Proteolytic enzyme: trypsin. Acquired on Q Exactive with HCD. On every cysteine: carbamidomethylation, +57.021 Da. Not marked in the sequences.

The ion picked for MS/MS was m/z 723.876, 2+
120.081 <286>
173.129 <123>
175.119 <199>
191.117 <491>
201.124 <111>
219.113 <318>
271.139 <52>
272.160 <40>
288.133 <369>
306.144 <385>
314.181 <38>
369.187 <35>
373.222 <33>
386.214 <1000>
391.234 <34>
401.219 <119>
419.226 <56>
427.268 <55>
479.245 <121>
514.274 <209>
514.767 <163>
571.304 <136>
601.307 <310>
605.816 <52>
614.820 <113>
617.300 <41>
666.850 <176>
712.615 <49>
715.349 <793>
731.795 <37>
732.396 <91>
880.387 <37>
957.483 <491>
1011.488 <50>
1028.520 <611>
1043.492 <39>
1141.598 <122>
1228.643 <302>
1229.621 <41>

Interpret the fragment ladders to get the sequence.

The precursor ion at m/z 723.876 carries charge 2+, so its neutral mass is 1445.737 Da.

Here is the y series, read from the C-terminus and starting from water plus a proton (19.018):
y1 175.119: +156.101 = R
y3 386.214: +211.095 = maybe N + P; order not shown
y4 514.274: +128.060 = Q
y5 601.307: +87.033 = S
y6 715.349: +114.042 = N
y? 957.483: +242.134 = maybe E + L/I, or K + N; order not shown
y? 1028.520: +71.037 = A
y? 1141.598: +113.078 = L/I
y? 1228.643: +87.045 = S
Whole peptide (MH+) minus the last y ion: 218.10 = maybe A + F; order not shown

Here is the b series, read from the N-terminus and starting from a proton (1.007):
b2 219.113: +218.106 = maybe A + F; order not shown
b3 306.144: +87.031 = S
b4 419.226: +113.082 = L/I
b? 732.396: +313.170 = a gap (residues unknown)

Sequence with mass gaps: [gap 218.106]SLA[gap 242.134]NSQ[gap 211.095]R. Read L as L or I.

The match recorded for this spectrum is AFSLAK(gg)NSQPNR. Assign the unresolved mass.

218.106: AF, 218.106 by calculation
242.134: K(gg), 242.138 by calculation
211.095: PN, 211.096 by calculation
Total: 1445.738 Da calculated, 1445.737 Da from the precursor.

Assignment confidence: secure, 99%
What each peak is:
386.214,y3
715.349,y6
1028.520,y8
191.117,a2
957.483,y7
306.144,b3
288.133,b3-H2O
219.113,b2
601.307,y5
1228.643,y10
120.081,imm(F)
514.274,y4
175.119,y1
514.767,y8++
571.304,y9++
173.129,int SL-CO
1141.598,y9
479.245,y7++
401.219,b4-H2O
614.820,y10++
201.124,int SL
732.396,b6
419.226,b4
427.268,int LAK(gg)
605.816,y10-H2O++
1011.488,y8-NH3
272.160,int SLA
314.181,int AK(gg)
369.187,y3-NH3
391.234,a4